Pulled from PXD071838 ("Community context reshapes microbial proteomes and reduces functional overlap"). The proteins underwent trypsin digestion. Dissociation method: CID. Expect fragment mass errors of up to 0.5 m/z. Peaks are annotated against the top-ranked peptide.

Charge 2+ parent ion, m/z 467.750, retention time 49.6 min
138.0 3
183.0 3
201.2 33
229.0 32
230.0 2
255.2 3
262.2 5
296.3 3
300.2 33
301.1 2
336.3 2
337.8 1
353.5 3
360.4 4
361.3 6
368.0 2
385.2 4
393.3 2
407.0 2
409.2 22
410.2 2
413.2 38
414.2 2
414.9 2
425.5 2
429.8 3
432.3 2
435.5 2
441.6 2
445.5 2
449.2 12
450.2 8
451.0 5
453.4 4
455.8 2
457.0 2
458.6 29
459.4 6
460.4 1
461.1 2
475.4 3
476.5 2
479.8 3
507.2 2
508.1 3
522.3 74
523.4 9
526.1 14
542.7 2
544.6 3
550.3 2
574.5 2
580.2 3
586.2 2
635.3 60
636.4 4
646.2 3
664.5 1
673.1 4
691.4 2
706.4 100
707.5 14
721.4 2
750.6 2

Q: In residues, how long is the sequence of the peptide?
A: Residue count: 8.

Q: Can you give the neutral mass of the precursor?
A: Neutral mass = 2 × (m/z − 1.00728) = 933.485 Da.

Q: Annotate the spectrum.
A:
y(2): 262.2
y(3): 409.2
y(4): 522.3
y(5): 635.3
y(6): 706.4
b(2): 229.0
b(3): 300.2
b(4): 413.2
b(5): 526.1
a(2): 201.2
precursor-H2O++: 458.6
y(3) M+1: 410.2
b(4) M+1: 414.2
y(4) M+1: 523.4
y(5) M+1: 636.4
y(6) M+1: 707.5

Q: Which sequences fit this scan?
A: DLALIM(ox)DK 99%